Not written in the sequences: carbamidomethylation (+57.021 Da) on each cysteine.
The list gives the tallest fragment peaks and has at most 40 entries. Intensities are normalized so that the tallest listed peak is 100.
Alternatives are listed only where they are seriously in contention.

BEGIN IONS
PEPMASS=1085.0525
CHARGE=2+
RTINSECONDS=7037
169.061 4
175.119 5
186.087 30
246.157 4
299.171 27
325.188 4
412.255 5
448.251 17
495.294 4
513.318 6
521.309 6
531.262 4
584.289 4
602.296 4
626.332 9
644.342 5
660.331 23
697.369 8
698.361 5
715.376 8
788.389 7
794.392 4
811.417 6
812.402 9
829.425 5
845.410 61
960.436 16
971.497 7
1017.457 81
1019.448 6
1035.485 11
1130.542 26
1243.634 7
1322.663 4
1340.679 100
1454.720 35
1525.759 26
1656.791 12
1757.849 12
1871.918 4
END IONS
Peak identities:
| m/z | ion |
|---|---|
| 175.119 | y1 |
| 246.157 | y2 |
| 448.251 | y4 |
| 660.331 | y6 |
| 788.389 | y8 |
| 845.410 | y9 |
| 960.436 | y10 |
| 1017.457 | y11 |
| 1130.542 | y12 |
| 1243.634 | y13 |
| 1340.679 | y14 |
| 1454.720 | y15 |
| 1525.759 | y16 |
| 1656.791 | y17 |
| 1757.849 | y18 |
| 186.087 | b2 |
| 299.171 | b3 |
| 412.255 | b4 |
| 644.342 | b6 |
| 715.376 | b7 |
| 829.425 | b8 |
| 1322.663 | y14-H2O |
| 169.061 | b2-NH3 |
| 495.294 | b5-H2O |
| 626.332 | b6-H2O |
| 697.369 | b7-H2O |
| 811.417 | b8-H2O |
| 812.402 | b8-NH3 |
| 325.188 | int NPI |
Best match: GQILTMANPIIGN[Deamidated]GGAPDTTAR (99%)
Formula: C91H153N27O32S | Precursor error: +0.4 ppm | Explained intensity: 90% | Cleavages seen: 17 of 21 | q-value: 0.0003 | Protein match: Carbamoyl-phosphate synthase [ammonia], mitochondrial (Cps1, P07756) | Residues: 91-112 | Protein's organism: Rattus norvegicus | Order taken from the database: G1-Q2, G15-A16, P17-D18

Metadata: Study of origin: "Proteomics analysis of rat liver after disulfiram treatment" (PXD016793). In terms of species, the sample is from Rattus norvegicus. Experimental condition: strain: Sprague-Dawley; material: liver; treatment: none (standard diet alone); dose: 0 mg/kg body weight; medium: standard diet; time: 12 weeks. Enzyme used for proteolysis: trypsin. Fragmentation was carried out by HCD, with Q Exactive as the instrument.